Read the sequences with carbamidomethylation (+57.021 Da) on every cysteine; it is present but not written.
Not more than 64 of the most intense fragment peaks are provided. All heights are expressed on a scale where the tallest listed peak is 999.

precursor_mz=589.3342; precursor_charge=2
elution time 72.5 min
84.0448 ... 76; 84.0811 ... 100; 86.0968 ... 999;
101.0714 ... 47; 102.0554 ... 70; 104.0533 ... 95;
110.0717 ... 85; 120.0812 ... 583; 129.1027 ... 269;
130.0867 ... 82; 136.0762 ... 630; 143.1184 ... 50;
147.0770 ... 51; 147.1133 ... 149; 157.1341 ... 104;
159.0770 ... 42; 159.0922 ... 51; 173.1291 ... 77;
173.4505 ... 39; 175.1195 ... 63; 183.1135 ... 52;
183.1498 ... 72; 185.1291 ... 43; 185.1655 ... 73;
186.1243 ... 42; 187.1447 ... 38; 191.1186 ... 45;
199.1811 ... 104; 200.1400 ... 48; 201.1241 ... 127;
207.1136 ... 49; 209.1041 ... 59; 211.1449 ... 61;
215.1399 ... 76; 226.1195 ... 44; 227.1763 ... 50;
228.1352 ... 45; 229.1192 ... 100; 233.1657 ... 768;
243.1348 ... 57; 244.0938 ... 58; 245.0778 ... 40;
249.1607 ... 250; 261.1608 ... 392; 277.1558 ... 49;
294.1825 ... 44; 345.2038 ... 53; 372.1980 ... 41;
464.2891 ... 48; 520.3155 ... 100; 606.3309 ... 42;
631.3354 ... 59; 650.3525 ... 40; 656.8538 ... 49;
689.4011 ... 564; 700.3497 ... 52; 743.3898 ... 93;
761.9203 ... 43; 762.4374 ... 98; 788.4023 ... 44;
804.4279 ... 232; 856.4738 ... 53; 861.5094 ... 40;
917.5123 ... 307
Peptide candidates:
1. LFIDPQGLFK (99%)
Modifications: none; Formula: C58H88N12O14; Precursor error: -0.4 ppm; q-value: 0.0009
Peak assignments: immonium Q-NH3 = 84.0448; immonium K-NH3 = 84.0811; immonium L/I = 86.0968; immonium Q = 101.0714; immonium F = 120.0812; y1-H2O = 129.1027; y1-NH3 = 130.0867; y1 = 147.1133; internal ID-CO = 201.1241; internal PQ = 226.1195; internal ID = 229.1192; a2 = 233.1657; b2 = 261.1608; y2-NH3 = 277.1558; y2 = 294.1825; y6++ = 345.2038; y4 = 464.2891; y6 = 689.4011; y7 = 804.4279; y8 = 917.5123

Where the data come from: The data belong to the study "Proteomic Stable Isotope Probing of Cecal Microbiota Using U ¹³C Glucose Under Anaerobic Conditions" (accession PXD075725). Recorded for this sample: organism: mouse cecal microbiota; treatment: 100% U-13C glucose labelling; medium: deoxygenated M9 medium with 0.3 g/L sodium thioglycolate; setting: anaerobic incubation. The digesting enzyme was trypsin. MS instrument: Orbitrap Fusion Lumos | fragmentation: HCD.